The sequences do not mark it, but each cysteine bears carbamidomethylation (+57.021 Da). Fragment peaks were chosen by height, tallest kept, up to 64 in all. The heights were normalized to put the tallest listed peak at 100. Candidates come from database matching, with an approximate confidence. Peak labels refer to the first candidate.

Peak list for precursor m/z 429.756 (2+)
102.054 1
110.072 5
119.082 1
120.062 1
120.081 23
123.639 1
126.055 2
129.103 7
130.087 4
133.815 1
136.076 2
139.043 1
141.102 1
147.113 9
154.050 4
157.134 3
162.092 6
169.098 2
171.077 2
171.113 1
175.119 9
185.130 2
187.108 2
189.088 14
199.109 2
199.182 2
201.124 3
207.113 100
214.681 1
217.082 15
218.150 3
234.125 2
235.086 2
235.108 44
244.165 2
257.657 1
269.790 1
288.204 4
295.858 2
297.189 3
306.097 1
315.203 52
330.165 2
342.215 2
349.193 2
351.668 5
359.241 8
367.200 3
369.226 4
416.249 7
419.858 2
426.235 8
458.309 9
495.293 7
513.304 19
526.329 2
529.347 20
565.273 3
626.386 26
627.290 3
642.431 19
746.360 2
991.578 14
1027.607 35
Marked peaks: 175.12 is y(1)+ +R, 288.20 is y(2)+ +L, 359.24 is y(3)+ +A, 458.31 is y(4)+ +V, 529.35 is y(5)+ +A, 642.43 is y(6)+ +L, 217.08 is b(2)+ +SE, 330.17 is b(3)+ +L, 342.22 is y(3)-NH3+, 189.09 is a(2)+, 102.05 is imm. E
Sequences that fit:
  SELAVALR [near certain, 99%]
Mods: none; Theoretical neutral mass: 857.4971 Da; Explained intensity: 19%; Neutral mass: 857.497 Da
Probable second peptide in the scan: SFLPTPAK (2+, m/z 430.75): 147.11 is y(1)+, 218.15 is y(2)+, 235.11 is b(2)+, 315.20 is y(3)+, 416.25 is y(4)+, 513.30 is y(5)+, 626.39 is y(6)+

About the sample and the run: This sample is of Drosophila melanogaster origin. Recorded for this sample: strain: w1118; material: sperm from seminal vesicles; time: 7 days old; medium: cornmeal medium. Proteins were digested with trypsin. Run on Q Exactive.